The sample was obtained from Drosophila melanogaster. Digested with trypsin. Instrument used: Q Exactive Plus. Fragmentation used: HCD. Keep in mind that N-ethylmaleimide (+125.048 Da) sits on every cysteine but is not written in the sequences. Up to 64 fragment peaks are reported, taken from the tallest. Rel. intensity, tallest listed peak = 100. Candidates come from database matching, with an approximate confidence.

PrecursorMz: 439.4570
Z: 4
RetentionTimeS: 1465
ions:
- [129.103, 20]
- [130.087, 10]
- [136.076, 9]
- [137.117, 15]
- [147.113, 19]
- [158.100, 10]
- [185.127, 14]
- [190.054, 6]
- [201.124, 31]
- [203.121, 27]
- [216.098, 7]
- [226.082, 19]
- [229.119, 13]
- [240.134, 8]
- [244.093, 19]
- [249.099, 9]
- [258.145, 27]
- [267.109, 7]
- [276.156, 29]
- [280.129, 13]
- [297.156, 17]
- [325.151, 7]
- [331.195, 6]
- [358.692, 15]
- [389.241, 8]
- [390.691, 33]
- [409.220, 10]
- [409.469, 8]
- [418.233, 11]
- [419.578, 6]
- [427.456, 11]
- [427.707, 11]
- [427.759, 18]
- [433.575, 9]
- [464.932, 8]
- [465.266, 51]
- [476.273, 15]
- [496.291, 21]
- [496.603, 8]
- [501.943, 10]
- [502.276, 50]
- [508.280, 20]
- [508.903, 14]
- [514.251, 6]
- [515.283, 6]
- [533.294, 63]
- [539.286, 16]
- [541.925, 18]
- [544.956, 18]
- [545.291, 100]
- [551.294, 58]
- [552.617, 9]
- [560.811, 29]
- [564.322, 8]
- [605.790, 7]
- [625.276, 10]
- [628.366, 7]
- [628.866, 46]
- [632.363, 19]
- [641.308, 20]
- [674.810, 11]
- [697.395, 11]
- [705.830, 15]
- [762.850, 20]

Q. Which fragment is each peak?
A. 276.156 (y2), 258.145 (y2-H2O), 203.121 (a2), 129.103 (y1-H2O), 762.850 (y12++), 641.308 (y10++), 147.113 (y1), 541.925 (y13+++), 705.830 (y11++), 508.903 (y12+++), 130.087 (y1-NH3), 136.076 (Y immonium), 605.790 (y9++)

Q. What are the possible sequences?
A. MVNEAEKYRNEDEK
Assignment confidence: confident
Probably co-isolated: ENVGSLEK [z=2] - 244.093 (b2), 389.241 (y3), 476.273 (y4), 533.294 (y5), 632.363 (y6)